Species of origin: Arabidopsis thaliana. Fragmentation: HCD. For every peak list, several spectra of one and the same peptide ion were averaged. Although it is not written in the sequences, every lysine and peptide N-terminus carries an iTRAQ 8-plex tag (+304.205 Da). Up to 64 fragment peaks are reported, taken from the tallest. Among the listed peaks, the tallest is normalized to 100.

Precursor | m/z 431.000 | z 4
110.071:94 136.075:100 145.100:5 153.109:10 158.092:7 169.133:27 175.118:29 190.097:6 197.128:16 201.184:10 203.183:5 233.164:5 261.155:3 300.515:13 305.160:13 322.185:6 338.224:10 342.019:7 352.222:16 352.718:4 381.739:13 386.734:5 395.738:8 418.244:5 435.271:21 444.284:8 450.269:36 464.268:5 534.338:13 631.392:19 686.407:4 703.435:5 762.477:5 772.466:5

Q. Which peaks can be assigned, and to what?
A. 175.118: y1; 322.185: y2; 435.271: y3; 534.338: y4; 631.392: y5; 703.435: b3; 352.222: b3++; 395.738: b4++; 464.268: b5++; 158.092: y1-NH3; 305.160: y2-NH3; 418.244: y3-NH3; 686.407: b3-NH3; 772.466: b4-H2O; 386.734: b4-H2O++; 169.133: int PV-CO; 197.128: int PV; 233.164: int LF-CO; 261.155: int LF; 110.071: immonium H; 136.075: immonium Y; 352.718: b3++ isotope

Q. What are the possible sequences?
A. RLESHYPVLFR (99%)